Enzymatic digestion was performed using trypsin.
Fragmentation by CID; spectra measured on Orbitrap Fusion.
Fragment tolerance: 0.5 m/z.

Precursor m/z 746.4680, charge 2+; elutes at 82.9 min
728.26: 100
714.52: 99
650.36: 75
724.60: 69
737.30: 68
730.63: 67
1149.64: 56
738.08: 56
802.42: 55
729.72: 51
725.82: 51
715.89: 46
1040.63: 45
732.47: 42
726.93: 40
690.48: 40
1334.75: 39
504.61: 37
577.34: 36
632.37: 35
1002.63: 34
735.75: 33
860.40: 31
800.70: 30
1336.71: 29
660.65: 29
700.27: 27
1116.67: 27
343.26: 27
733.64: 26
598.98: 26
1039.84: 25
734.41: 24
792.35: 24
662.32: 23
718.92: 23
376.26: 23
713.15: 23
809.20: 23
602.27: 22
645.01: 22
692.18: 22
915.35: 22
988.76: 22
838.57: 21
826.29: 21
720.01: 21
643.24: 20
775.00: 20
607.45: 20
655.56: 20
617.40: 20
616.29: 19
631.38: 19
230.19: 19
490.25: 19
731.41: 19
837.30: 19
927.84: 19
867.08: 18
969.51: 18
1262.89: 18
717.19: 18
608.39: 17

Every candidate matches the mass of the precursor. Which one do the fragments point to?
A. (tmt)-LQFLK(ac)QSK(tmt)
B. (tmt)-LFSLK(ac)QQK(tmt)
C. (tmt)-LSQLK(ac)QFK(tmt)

Choose B, (tmt)-LFSLK(ac)QQK(tmt). b and y ions with a match: 5 for A, 14 for B and 5 for C.

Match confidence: 99%
What each peak is:
b1 343.26
y1 376.26
b2 490.25
b3 577.34
y3 632.37
b4 690.48
prec-18^2+ 737.30
y4 802.42
b5 860.40
y6 1002.63
b7 1116.67
y7 1149.64